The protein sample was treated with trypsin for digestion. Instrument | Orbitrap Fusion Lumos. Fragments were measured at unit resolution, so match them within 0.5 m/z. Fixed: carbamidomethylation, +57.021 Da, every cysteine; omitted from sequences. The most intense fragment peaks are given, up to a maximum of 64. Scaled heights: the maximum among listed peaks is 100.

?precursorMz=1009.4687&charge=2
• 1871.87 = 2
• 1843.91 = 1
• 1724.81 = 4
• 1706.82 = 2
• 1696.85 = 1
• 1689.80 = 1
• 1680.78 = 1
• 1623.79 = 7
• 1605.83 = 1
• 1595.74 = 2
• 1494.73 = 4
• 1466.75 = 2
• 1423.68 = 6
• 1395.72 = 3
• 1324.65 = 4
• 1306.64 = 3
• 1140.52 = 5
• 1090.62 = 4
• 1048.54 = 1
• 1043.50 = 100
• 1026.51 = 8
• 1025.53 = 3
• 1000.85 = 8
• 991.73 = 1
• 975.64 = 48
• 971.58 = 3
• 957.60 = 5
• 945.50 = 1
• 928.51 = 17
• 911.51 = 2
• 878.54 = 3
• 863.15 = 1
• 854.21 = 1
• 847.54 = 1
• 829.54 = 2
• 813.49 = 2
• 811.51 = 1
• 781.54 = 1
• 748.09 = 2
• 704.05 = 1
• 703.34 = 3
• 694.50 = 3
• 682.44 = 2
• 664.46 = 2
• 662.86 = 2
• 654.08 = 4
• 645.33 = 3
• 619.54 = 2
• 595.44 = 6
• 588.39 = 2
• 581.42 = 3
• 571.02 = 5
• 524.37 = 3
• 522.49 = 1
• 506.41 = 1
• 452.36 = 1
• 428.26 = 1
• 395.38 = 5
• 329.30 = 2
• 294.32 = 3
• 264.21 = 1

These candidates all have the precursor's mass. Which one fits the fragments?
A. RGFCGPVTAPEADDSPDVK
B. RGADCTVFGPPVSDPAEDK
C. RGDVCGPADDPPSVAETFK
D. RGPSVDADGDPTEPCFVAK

Choose C, RGDVCGPADDPPSVAETFK. For the b and y ions, the match counts are 5 for A, 3 for B, 30 for C and 6 for D.

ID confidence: 0.99
Fragment ions: 294.32 [y2]; 329.30 [b3]; 395.38 [y3]; 428.26 [b4]; 524.37 [y4]; 571.02 [b11++]; 588.39 [b5]; 595.44 [y5]; 645.33 [b6]; 694.50 [y6]; 813.49 [b8]; 878.54 [y8]; 928.51 [b9]; 957.60 [y9-H2O]; 975.64 [y9]; 1000.85 [precursor-H2O++]; 1025.53 [b10-H2O]; 1026.51 [b10-NH3]; 1043.50 [b10]; 1090.62 [y10]; 1140.52 [b11]; 1306.64 [b13-H2O]; 1324.65 [b13]; 1395.72 [a14]; 1423.68 [b14]; 1494.73 [b15]; 1623.79 [b16]; 1706.82 [b17-H2O]; 1724.81 [b17]; 1871.87 [b18]